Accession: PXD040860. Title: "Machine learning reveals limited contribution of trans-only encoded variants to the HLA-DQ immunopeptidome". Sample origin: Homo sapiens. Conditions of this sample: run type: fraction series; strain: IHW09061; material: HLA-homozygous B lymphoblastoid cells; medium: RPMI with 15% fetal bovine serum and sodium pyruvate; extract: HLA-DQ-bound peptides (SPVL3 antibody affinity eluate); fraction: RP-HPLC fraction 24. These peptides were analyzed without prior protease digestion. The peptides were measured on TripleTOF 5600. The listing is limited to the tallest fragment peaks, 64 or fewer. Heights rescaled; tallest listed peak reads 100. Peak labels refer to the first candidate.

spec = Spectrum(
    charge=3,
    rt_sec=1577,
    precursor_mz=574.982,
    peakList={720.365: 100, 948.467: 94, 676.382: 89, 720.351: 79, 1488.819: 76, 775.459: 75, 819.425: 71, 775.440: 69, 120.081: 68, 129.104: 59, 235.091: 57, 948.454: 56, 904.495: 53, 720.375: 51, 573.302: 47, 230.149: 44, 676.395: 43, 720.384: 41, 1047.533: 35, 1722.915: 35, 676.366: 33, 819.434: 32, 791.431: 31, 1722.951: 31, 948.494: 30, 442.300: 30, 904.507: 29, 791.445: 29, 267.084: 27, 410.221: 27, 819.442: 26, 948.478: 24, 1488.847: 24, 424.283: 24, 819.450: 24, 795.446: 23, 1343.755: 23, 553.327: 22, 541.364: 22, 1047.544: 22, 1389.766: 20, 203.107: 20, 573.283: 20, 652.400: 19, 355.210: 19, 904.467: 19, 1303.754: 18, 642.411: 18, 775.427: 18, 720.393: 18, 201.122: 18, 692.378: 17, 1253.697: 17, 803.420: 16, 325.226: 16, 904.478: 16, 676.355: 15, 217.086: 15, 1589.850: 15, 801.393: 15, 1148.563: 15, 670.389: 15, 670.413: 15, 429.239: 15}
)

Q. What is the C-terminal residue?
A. D = aspartate.

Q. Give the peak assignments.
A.
  235.091 y2
  676.382 y6
  775.459 y7
  904.495 y8
  573.302 b5
  720.375 b6
  819.442 b7
  410.221 b7++
  948.478 b8
  1047.544 b9
  1389.766 b12
  1488.847 b13
  795.446 b14++
  217.086 y2-H2O
  429.239 y4-H2O
  355.210 b3-H2O
  692.378 a6
  791.445 a7
  1722.915 precursor
  442.300 int(VTKL)
  120.081 imm(F)

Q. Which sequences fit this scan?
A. FPKAEFVEVTKLVTD [near certain]

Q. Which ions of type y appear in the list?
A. y2, y6, y7 and y8.

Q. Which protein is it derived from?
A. Albumin (ALB, P02769, Bos taurus), residues 246 to 260.

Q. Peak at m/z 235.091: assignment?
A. Peak m/z 235.091 -> y2: the last 2 residues (TD), charge 1+.